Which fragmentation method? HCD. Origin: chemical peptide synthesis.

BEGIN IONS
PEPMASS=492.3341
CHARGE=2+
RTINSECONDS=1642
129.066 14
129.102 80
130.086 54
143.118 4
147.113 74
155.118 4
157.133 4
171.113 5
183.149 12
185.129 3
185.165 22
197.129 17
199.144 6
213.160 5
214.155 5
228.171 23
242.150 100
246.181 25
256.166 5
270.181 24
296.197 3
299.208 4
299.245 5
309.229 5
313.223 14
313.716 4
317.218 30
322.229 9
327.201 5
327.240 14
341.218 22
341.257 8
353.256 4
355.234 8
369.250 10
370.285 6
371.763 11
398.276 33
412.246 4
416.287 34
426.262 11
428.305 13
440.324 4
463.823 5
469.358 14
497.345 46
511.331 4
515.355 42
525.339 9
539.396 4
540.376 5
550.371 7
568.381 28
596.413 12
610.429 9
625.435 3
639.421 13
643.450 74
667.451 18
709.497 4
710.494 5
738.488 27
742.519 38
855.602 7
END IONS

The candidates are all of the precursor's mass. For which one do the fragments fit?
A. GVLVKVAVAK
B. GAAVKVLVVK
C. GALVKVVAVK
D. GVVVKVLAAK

Answer: C
Tally of matched b and y ions: 8 for A, 8 for B, 18 for C and 4 for D.

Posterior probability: 0.99
Assigned peaks: 147.113 (y1+); 246.181 (y2+); 317.218 (y3+); 416.287 (y4+); 515.355 (y5+); 643.450 (y6+); 322.229 (y6++); 742.519 (y7+); 371.763 (y7++); 855.602 (y8+); 428.305 (y8++); 463.823 (y9++); 129.066 (b2+); 242.150 (b3+); 341.218 (b4+); 568.381 (b6+); 667.451 (b7+); 738.488 (b8+); 129.102 (y1-H2O+); 130.086 (y1-NH3+); 228.171 (y2-H2O+); 299.208 (y3-H2O+); 398.276 (y4-H2O+); 313.716 (y6-NH3++); 550.371 (b6-H2O+); 214.155 (a3+); 313.223 (a4+); 710.494 (a8+); 143.118 (internal VA-CO); 157.133 (internal AL-CO); 171.113 (internal VA); 185.129 (internal AL); 185.165 (internal LV-CO); 199.144 (internal VV); 213.160 (internal LV); 270.181 (internal VVA); 327.240 (internal VKV); 341.257 (internal LVK); 369.250 (internal VVAV); 440.324 (internal LVKV)